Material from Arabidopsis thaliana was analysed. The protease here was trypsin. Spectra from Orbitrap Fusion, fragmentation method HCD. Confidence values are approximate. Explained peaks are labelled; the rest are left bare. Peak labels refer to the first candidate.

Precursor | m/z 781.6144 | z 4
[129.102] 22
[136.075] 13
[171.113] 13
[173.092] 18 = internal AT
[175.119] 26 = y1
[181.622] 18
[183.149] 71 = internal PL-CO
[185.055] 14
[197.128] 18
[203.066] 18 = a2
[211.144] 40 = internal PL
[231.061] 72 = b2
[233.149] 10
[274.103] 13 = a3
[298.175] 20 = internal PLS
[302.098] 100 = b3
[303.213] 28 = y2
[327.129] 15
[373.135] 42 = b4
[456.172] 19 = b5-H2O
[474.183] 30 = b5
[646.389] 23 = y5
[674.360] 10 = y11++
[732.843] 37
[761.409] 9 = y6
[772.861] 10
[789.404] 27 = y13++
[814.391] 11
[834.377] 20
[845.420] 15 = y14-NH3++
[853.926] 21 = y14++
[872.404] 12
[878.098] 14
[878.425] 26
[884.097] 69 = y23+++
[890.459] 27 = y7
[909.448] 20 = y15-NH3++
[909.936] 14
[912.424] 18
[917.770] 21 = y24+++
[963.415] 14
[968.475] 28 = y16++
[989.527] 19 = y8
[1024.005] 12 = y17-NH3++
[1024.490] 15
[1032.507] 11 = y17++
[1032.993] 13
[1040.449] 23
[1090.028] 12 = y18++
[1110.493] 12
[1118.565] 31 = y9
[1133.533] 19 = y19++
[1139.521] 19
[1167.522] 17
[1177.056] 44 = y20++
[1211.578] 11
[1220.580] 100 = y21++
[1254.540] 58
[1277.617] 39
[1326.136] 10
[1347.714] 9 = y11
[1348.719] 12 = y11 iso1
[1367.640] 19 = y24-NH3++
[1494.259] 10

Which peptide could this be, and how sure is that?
{"DDAATPLSSSDQTQETETKEVEDTIEKR": "very high"}

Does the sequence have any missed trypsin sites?
Number missed: 2, directly after K19 and K27.